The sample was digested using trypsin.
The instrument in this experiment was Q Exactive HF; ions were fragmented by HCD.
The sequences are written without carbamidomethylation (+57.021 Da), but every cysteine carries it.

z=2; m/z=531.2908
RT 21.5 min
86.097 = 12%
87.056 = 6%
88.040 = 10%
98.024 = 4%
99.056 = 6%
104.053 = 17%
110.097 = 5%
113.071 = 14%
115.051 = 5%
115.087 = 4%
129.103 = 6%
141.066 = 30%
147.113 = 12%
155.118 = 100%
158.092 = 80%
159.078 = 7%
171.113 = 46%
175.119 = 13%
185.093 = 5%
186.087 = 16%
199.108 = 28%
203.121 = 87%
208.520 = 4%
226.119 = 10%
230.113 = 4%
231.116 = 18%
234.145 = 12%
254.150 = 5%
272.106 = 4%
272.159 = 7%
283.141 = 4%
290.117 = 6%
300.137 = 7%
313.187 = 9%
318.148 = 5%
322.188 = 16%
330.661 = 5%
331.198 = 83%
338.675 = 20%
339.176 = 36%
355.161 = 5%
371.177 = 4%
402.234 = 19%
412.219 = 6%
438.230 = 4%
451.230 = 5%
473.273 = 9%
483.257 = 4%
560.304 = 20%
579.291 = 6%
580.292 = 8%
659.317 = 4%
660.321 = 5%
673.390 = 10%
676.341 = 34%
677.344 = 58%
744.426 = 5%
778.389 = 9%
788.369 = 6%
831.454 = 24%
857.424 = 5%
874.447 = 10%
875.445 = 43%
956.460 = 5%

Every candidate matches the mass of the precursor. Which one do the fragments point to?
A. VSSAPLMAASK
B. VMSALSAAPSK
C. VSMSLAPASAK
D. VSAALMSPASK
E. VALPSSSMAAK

Answer: B

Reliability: very strong, 99%
Fragment ions: 86.10 is L/I immonium, 104.05 is M immonium, 129.10 is y1-H2O, 147.11 is y1, 203.12 is a2, 230.11 is SAA internal, 231.12 is b2, 234.15 is y2, 254.15 is SAL-H2O internal, 272.11 is MSA-H2O internal, 272.16 is SAL internal, 290.12 is MSA internal, 300.14 is b3-H2O, 313.19 is y3-H2O, 318.15 is b3, 331.20 is y3, 371.18 is b4-H2O, 402.23 is y4, 473.27 is y5, 560.30 is y6, 673.39 is y7, 744.43 is y8, 831.45 is y9
Probably mixed in: NAPTPQEFR, 2+, precursor 530.27. Ions: 175.12 is y1, 186.09 is b2, 283.14 is b3, 322.19 is y2, 451.23 is y3, 579.29 is y4, 676.34 is y5, 874.45 is y7